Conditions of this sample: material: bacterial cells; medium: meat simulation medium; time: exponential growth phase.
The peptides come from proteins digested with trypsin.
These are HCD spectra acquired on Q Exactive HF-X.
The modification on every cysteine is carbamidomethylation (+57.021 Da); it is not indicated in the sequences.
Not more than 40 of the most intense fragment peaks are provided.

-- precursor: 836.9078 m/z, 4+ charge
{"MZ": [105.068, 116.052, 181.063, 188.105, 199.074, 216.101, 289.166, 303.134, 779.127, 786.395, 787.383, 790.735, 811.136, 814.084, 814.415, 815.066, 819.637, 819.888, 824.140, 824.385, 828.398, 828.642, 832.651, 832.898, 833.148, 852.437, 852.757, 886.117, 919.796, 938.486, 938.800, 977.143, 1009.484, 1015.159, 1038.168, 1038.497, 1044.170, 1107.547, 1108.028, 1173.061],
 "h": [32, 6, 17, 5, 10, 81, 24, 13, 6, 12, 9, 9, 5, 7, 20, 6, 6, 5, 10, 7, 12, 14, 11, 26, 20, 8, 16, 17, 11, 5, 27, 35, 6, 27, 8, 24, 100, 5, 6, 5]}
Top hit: SQSNNGTTNARPQTTGTGTTRPQSNGPAASN(deam)NR
ID confidence: toss-up
Lower-ranked matches: SQSNN(deam)GTTNARPQTTGTGTTRPQSNGPAASNNR [long shot]; SQSNNGTTNARPQTTGTGTTRPQSN(deam)GPAASNNR [long shot]
The fragments leave the site open.
Precursor neutral mass: 3343.602 Da
Peak labels for the leading candidate:
188.105 → a2
199.074 → b2-NH3
216.101 → b2
289.166 → y2
303.134 → b3
786.395 → y15²⁺
787.383 → y8
790.735 → y23³⁺
814.415 → y24³⁺
832.651 → precursor-NH3⁴⁺
832.898 → precursor-NH3⁴⁺ isotope
833.148 → precursor-NH3⁴⁺ 2nd isotope
852.437 → y25³⁺
886.117 → y26³⁺
919.796 → y27³⁺
938.800 → y28³⁺
1107.547 → y22²⁺